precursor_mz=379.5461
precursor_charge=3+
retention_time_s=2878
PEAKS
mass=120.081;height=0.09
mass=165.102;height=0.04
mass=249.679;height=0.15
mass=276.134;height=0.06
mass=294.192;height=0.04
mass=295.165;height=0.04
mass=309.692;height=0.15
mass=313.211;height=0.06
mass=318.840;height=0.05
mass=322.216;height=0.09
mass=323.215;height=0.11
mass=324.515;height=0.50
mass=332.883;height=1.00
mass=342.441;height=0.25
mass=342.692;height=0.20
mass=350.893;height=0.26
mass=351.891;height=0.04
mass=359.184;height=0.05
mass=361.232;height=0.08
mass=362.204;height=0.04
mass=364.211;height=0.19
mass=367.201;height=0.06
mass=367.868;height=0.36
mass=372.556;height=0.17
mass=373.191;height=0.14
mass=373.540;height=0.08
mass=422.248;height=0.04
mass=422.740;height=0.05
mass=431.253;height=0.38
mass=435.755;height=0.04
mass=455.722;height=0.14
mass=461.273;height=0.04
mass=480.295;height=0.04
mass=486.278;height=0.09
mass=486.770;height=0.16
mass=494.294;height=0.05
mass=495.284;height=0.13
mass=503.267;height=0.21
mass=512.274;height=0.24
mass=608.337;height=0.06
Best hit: FQKDRKMAL (0.99)
Modified residues: none
Molecular formula: C50H85N15O13S
Theoretical neutral mass: 1135.6172 Da
Mass error: -0.6 ppm
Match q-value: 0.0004
Measured neutral mass: 1135.616 Da
Peak labels: 120.08 = imm. F, 276.13 = b2+, 309.69 = y5++, 367.20 = y6++, 373.54 = precursor-H2O+++, 422.25 = y7-H2O++, 422.74 = y7-NH3++, 431.25 = y7++, 486.28 = y8-H2O++, 486.77 = y8-NH3++, 495.28 = y8++, 503.27 = b8++

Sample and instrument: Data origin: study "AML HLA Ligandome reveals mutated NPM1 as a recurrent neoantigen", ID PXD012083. The sample is from Homo sapiens. Experimental condition: material: peripheral blood mononuclear cells; clinical group: acute myeloid leukemia; extract: HLA-bound peptides (immunoprecipitation). No protease was added before measurement. The spectra were recorded with CID fragmentation.